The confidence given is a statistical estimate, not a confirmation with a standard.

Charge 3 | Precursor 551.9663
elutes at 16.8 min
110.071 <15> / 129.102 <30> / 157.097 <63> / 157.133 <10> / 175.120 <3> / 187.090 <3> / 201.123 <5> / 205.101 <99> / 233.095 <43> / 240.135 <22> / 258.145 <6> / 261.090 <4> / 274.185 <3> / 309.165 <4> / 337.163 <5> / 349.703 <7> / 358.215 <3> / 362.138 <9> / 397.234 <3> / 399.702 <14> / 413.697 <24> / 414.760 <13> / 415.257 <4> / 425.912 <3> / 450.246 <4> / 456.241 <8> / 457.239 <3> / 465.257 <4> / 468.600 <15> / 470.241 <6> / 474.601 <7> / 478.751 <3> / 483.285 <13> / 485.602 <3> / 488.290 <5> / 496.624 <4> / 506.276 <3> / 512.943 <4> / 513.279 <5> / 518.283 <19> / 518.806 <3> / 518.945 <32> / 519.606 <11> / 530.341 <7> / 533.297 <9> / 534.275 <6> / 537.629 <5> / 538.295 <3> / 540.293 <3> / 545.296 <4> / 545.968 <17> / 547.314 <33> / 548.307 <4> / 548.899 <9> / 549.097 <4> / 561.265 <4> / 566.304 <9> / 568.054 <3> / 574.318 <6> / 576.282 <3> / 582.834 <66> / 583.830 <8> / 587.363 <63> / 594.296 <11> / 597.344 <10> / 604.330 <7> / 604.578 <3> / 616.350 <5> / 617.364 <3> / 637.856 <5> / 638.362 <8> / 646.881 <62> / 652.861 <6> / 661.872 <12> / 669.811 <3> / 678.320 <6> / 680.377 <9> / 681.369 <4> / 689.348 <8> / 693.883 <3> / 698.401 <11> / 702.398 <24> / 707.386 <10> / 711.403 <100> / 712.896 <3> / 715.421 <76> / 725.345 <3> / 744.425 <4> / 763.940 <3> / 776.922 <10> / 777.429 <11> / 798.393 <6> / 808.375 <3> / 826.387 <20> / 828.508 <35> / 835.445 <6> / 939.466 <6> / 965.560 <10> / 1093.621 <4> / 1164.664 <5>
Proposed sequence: TMEKAGAHLQGGAKRV
Estimated probability: 0.99
Modifications: none
Calculated monoisotopic mass: 1652.8781 Da
Share of listed intensity explained: 67%
Backbone bonds with an ion: 12 of 15
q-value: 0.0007
Explained peaks: 274.19 (y2), 530.34 (y5), 587.36 (y6), 715.42 (y7), 358.22 (y7^2), 828.51 (y8), 414.76 (y8^2), 965.56 (y9), 483.29 (y9^2), 518.81 (y10^2), 1093.62 (y11), 547.31 (y11^2), 1164.66 (y12), 582.83 (y12^2), 646.88 (y13^2), 711.40 (y14^2), 474.60 (y14^3), 776.92 (y15^2), 518.28 (y15^3), 233.10 (b2), 362.14 (b3), 561.27 (b5), 826.39 (b8), 413.70 (b8^2), 939.47 (b9), 470.24 (b9^2), 534.28 (b10^2), 698.40 (y7-NH3), 349.70 (y7-NH3^2), 574.32 (y12-NH3^2), 638.36 (y13-NH3^2), 702.40 (y14-H2O^2), 808.38 (b8-H2O), 205.10 (a2), 798.39 (a8), 545.97 (precursor-H2O^3), 240.14 (internal-EK-H2O), 258.15 (internal-EK), 261.09 (internal-ME), 337.16 (internal-AGAH), 450.25 (internal-AHLQ), 110.07 (imm H), 777.43 (y15^2 13C)

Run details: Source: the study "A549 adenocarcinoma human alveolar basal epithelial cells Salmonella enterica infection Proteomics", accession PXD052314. Organisms in this study: Escherichia coli and Homo sapiens. Sample conditions: strain: A549; material: cells. Protease treatment was omitted before the peptides were measured. MS/MS on Orbitrap Exploris 480, fragmentation by HCD.